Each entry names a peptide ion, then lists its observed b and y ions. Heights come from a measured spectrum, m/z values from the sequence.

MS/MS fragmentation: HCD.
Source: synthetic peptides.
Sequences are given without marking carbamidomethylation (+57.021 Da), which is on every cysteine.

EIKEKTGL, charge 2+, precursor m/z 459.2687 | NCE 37
132.102|578 (y1)
189.123|489 (y2)
243.134|33 (b2)
290.171|178 (y3)
338.205|322 (y6(2+))
371.229|78 (b3)
393.721|267 (b7(2+))
394.747|44 (y7(2+))
418.266|633 (y4)
500.271|67 (b4)
547.309|556 (y5)
675.404|1000 (y6)
786.436|100 (b7)

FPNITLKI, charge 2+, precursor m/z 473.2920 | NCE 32
132.102|300 (y1)
245.128|400 (b2)
260.197|440 (y2)
359.171|140 (b3)
373.281|160 (y3)
399.758|1000 (y7(2+))
472.255|90 (b4)
474.329|230 (y4)
573.303|70 (b5)
587.413|140 (y5)
686.387|80 (b6)
701.456|460 (y6)
798.508|370 (y7)

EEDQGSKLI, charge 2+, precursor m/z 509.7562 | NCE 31
132.102|690 (y1)
245.186|320 (y2)
259.092|250 (b2)
373.281|410 (y3)
460.313|280 (y4)
517.334|1000 (y5)
645.393|110 (y6)
760.420|630 (y7)
887.411|120 (b8)

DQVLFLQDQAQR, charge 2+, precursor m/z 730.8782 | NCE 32
175.119|180 (y1)
244.093|1000 (b2)
303.178|40 (y2)
343.161|470 (b3)
374.215|50 (y3)
456.245|80 (b4)
502.273|230 (y4)
603.314|40 (b5)
617.300|180 (y5)
716.398|50 (b6)
745.359|330 (y6)
858.443|430 (y7)
1005.511|660 (y8)
1118.595|510 (y9)
1217.664|130 (y10)